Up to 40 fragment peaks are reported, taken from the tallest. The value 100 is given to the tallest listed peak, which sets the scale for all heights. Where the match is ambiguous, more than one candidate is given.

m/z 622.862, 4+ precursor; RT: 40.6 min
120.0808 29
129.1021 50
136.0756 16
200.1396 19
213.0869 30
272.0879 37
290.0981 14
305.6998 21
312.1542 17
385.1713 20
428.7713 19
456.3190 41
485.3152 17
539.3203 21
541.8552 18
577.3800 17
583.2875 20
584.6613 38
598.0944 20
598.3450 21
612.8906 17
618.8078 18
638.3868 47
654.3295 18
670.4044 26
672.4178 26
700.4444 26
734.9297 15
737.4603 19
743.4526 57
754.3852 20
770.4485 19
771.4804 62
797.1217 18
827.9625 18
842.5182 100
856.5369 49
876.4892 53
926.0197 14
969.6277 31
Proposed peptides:
- VPDVKVVPDAEDAALLLANVRGVK (prob. 0.99)
PTMs: none
Intensity explained: 60%
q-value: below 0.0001
From protein: Uncharacterized protein (Amuc_0126, B2ULS6)
Position in protein: 369-392
Protein's organism: Akkermansia muciniphila
Fragment annotation: 129.1021 -> y1-H2O | 213.0869 -> internal PD | 312.1542 -> b3 | 428.7713 -> y8^2 | 485.3152 -> y9^2 | 539.3203 -> b5 | 541.8552 -> y10^2 | 577.3800 -> y11^2 | 584.6613 -> y17^3 | 598.0944 -> y23^4 | 598.3450 -> y23^4 13C | 612.8906 -> y12^2 | 638.3868 -> b6 | 670.4044 -> y13^2 | 672.4178 -> y6 | 734.9297 -> y14^2 | 737.4603 -> b7 | 743.4526 -> y7 | 770.4485 -> y15^2 | 797.1217 -> y23^3 | 827.9625 -> y16^2 | 856.5369 -> y8 | 876.4892 -> y17^2 | 926.0197 -> y18^2 | 969.6277 -> y9
Probably co-isolated: DSSIAAMLPVLK (2+, m/z 622.85): 290.0981 -> b3 | 456.3190 -> y4 | 700.4444 -> y6 | 771.4804 -> y7 | 842.5182 -> y8

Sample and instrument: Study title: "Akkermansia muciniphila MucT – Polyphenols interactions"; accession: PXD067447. Sample species: Akkermansia muciniphila ATCC BAA-835. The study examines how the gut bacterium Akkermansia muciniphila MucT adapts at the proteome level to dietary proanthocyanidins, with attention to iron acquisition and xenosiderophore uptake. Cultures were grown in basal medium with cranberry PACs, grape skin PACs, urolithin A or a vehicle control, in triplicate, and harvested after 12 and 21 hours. Digestion of the proteins employed trypsin. Note that the data were acquired on Orbitrap Exploris 480 with HCD fragmentation.